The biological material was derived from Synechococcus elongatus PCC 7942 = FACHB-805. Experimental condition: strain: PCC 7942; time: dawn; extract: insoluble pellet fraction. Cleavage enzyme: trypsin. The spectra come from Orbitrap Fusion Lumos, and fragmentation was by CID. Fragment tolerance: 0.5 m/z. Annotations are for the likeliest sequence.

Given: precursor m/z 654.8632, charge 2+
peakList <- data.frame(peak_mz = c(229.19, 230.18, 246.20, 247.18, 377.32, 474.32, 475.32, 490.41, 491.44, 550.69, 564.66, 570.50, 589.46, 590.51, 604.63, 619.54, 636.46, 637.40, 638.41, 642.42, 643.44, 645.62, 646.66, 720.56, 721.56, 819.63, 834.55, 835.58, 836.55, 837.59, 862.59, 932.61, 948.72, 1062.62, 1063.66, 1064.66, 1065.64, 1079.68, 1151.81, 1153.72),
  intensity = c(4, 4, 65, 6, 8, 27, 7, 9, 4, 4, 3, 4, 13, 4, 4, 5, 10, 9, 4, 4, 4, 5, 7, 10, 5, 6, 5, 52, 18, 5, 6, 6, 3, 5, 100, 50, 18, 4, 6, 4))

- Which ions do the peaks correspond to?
  y2 +AR	246.20
y4 +LD	474.32
y7 +VMD	819.63
y8 +L	932.61
b1 +(+229.16)-F	377.32
b2 +L	490.41
b4 +VM	720.56
b5 +D	835.58
b6 +L	948.72
b7 +D	1063.66
y2-NH3	229.19
b3 or y5	589.46
y4 M+1	475.32
b4 M+1	721.56
b5 M+1	836.55
b7 M+1	1064.66

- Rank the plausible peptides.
  (+229.16)-FLVMDLDAR (99%)

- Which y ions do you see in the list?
  y2, y4, y7 and y8.

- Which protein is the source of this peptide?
  Gluconokinase (Synpcc7942_0148, Q31RY9), residues 256 to 264; it is shared, with other genes numbering 1.